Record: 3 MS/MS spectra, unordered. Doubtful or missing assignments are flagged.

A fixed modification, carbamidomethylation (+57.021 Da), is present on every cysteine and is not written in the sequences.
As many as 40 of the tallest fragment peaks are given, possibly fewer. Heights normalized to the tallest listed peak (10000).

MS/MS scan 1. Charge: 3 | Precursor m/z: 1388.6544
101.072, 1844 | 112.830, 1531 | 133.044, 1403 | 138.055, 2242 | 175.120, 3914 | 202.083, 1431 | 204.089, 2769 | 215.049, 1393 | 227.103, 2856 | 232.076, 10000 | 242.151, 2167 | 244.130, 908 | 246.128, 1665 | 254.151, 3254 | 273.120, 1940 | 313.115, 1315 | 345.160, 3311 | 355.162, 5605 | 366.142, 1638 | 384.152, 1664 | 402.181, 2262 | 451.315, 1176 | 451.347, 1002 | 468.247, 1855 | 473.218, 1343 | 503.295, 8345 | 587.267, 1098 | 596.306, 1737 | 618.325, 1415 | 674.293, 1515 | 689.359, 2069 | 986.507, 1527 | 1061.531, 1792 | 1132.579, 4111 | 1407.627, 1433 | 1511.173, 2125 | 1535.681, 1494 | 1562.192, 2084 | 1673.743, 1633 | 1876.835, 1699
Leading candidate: ACLQNSAIIATPEQLQAAYEDGFHQCDAGW[+15.9949]LADQTVR
Est. probability: 0.40
Alternative assignments: anything else 0.60
Precursor neutral mass: 4162.941 Da
Fragment assignments:
101.072, 1844 [Q immonium] | 112.830, 1531 [unassigned] | 133.044, 1403 [C(cam) immonium] | 138.055, 2242 [unassigned] | 175.120, 3914 [y1+] | 202.083, 1431 [internal NS] | 204.089, 2769 [unassigned] | 215.049, 1393 [unassigned] | 227.103, 2856 [internal PE] | 232.076, 10000 [b2+] | 242.151, 2167 [internal LQ] | 244.130, 908 [unassigned] | 246.128, 1665 [unassigned] | 254.151, 3254 [unassigned] | 273.120, 1940 [internal NSA] | 313.115, 1315 [unassigned] | 345.160, 3311 [b3+] | 355.162, 5605 [internal PEQ] | 366.142, 1638 [unassigned] | 384.152, 1664 [unassigned] | 402.181, 2262 [internal CLQ] | 451.315, 1176 [unassigned] | 451.347, 1002 [unassigned] | 468.247, 1855 [internal PEQL] | 473.218, 1343 [b4+] | 503.295, 8345 [y4+] | 587.267, 1098 [b5+] | 596.306, 1737 [internal PEQLQ] | 618.325, 1415 [y5+] | 674.293, 1515 [b6+] | 689.359, 2069 [y6+] | 986.507, 1527 [y8-H2O+] | 1061.531, 1792 [y9+] | 1132.579, 4111 [y10+] | 1407.627, 1433 [y12+] | 1511.173, 2125 [y26++] | 1535.681, 1494 [y13+] | 1562.192, 2084 [unassigned] | 1673.743, 1633 [unassigned] | 1876.835, 1699 [y16+]

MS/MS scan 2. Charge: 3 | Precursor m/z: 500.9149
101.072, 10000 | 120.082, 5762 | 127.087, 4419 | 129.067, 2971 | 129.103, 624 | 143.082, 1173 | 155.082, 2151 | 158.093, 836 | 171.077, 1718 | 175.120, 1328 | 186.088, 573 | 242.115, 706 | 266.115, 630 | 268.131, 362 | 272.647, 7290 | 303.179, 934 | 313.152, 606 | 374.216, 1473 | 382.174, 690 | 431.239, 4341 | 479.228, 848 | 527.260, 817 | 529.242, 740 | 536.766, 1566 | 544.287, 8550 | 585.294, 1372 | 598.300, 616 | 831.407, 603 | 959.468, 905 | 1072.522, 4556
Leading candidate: GAQGPP[+15.9949]GATGFP[+15.9949]GAAGR
Est. probability: 0.35
Alternative assignments: anything else 0.65
Precursor neutral mass: 1499.723 Da
Fragment assignments:
101.072, 10000 [a2+] | 120.082, 5762 [F immonium] | 127.087, 4419 [internal GP-CO] | 129.067, 2971 [b2+] | 129.103, 624 [unassigned] | 143.082, 1173 [internal AA] | 155.082, 2151 [internal GP] | 158.093, 836 [y1-NH3+] | 171.077, 1718 [internal P[+15.9949]G] | 175.120, 1328 [y1+] | 186.088, 573 [internal QG] | 242.115, 706 [internal P[+15.9949]GA] | 266.115, 630 [unassigned] | 268.131, 362 [internal GPP[+15.9949]] | 272.647, 7290 [y6++] | 303.179, 934 [y3+] | 313.152, 606 [internal P[+15.9949]GAA] | 374.216, 1473 [y4+] | 382.174, 690 [unassigned] | 431.239, 4341 [y5+] | 479.228, 848 [unassigned] | 527.260, 817 [y6-NH3+] | 529.242, 740 [unassigned] | 536.766, 1566 [y12-H2O++] | 544.287, 8550 [y6+] | 585.294, 1372 [y13-H2O++] | 598.300, 616 [unassigned] | 831.407, 603 [unassigned] | 959.468, 905 [y11-H2O+] | 1072.522, 4556 [y12-H2O+]

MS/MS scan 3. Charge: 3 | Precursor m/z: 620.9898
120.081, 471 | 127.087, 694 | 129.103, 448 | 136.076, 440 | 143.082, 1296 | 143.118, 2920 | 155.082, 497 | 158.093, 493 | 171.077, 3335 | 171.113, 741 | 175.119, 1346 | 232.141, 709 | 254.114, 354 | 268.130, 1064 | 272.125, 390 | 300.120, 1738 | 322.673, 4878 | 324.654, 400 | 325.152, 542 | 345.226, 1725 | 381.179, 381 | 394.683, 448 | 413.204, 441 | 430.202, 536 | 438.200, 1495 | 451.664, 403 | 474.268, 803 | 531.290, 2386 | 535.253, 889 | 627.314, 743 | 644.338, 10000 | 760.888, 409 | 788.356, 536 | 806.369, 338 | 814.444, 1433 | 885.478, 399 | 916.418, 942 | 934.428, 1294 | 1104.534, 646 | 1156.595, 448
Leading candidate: GIP[+15.9949]GPP[+15.9949]GPP[+15.9949]GTAGLP[+15.9949]GELGR
Est. probability: 0.65
Alternative assignments: anything else 0.35
Precursor neutral mass: 1859.948 Da
Fragment assignments:
120.081, 471 [unassigned] | 127.087, 694 [internal GP-CO] | 129.103, 448 [unassigned] | 136.076, 440 [unassigned] | 143.082, 1296 [internal P[+15.9949]G-CO] | 143.118, 2920 [a2+] | 155.082, 497 [internal GP] | 158.093, 493 [y1-NH3+] | 171.077, 3335 [internal P[+15.9949]G] | 171.113, 741 [b2+] | 175.119, 1346 [y1+] | 232.141, 709 [y2+] | 254.114, 354 [internal P[+15.9949]GT-H2O] | 268.130, 1064 [internal P[+15.9949]GP] | 272.125, 390 [internal P[+15.9949]GT] | 300.120, 1738 [internal P[+15.9949]GE] | 322.673, 4878 [y6++] | 324.654, 400 [unassigned] | 325.152, 542 [internal GPP[+15.9949]G] | 345.226, 1725 [y3+] | 381.179, 381 [internal P[+15.9949]GPP[+15.9949]] | 394.683, 448 [unassigned] | 413.204, 441 [internal LP[+15.9949]GE] | 430.202, 536 [unassigned] | 438.200, 1495 [internal P[+15.9949]GPP[+15.9949]G] | 451.664, 403 [unassigned] | 474.268, 803 [y4+] | 531.290, 2386 [y5+] | 535.253, 889 [internal P[+15.9949]GPP[+15.9949]GP] | 627.314, 743 [y6-NH3+] | 644.338, 10000 [y6+] | 760.888, 409 [y16++] | 788.356, 536 [unassigned] | 806.369, 338 [unassigned] | 814.444, 1433 [y8+] | 885.478, 399 [y9+] | 916.418, 942 [unassigned] | 934.428, 1294 [unassigned] | 1104.534, 646 [b13+] | 1156.595, 448 [y12+]

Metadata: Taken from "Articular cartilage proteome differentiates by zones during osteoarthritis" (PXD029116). The sample was sourced from Homo sapiens. Protein cleavage by trypsin. Which instrument? Q Exactive.